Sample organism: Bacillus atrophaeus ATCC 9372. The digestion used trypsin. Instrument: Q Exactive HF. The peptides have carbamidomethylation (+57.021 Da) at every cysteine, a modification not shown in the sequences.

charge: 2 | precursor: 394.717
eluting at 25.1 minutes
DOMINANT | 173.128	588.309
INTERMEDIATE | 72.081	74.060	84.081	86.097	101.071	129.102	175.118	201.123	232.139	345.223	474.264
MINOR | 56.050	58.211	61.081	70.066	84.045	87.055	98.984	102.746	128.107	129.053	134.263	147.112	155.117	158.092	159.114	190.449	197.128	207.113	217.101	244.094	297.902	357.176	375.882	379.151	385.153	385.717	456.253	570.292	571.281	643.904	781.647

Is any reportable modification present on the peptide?
None to report.

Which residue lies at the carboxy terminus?
Arginine, i.e. R.

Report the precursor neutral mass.
Take the m/z, subtract 1.00728, multiply what remains by 2, and you get 787.419 Da.

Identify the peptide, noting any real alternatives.
TVNELGR
Posterior probability: 0.99

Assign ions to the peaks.
| m/z | ion |
|---|---|
| 175.118 | y1 |
| 232.139 | y2 |
| 345.223 | y3 |
| 474.264 | y4 |
| 588.309 | y5 |
| 201.123 | b2 |
| 158.092 | y1-NH3 |
| 456.253 | y4-H2O |
| 570.292 | y5-H2O |
| 571.281 | y5-NH3 |
| 74.060 | a1 |
| 173.128 | a2 |
| 244.094 | internal NE |
| 357.176 | internal NEL |
| 72.081 | imm. V |
| 84.045 | imm. E-H2O |
| 86.097 | imm. L/I |
| 87.055 | imm. N |

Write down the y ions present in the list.
y1, y2, y3, y4 and y5.

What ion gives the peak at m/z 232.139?
Ion y2 is the peak at m/z 232.139: the last 2 residues (GR), charge 1+.

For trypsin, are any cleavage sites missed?
No.